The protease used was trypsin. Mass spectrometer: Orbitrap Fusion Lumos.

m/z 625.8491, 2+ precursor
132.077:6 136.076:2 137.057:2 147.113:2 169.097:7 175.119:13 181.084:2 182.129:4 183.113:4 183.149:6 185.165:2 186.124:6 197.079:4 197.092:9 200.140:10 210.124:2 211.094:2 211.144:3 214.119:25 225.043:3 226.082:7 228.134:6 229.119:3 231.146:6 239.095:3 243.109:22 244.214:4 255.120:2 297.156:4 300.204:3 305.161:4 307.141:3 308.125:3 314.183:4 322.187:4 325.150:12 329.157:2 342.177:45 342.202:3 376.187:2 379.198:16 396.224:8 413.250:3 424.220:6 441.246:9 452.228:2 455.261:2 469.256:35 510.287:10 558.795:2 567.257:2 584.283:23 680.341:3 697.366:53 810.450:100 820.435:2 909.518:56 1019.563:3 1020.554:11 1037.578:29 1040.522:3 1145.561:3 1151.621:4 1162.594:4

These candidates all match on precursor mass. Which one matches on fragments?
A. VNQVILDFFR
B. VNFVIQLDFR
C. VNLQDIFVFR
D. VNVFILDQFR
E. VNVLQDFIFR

A fits best. Matched b and y fragment ions: 13 for A, 6 for B, 6 for C, 6 for D and 6 for E.

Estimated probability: 99%
Annotation:
810.450,y(6)
909.518,y(7)
697.366,y(5)
342.177,b(3)
469.256,y(3)
1037.578,y(8)
214.119,b(2)
584.283,y(4)
243.109,internal-NQ
175.119,y(1)
325.150,b(3)-NH3
1020.554,y(8)-NH3
200.140,internal-QV-CO
510.287,y(8)-H2O^2
441.246,b(4)
197.092,b(2)-NH3
424.220,b(4)-NH3
228.134,internal-QV
186.124,a(2)
305.161,y(2)-NH3
322.187,y(2)
1151.621,y(9)
314.183,a(3)
413.250,a(4)
342.202,internal-ILD
1019.563,y(8)-H2O
229.119,internal-LD
680.341,y(5)-NH3
452.228,y(3)-NH3
455.261,y(7)^2
567.257,y(4)-NH3
376.187,internal-LDF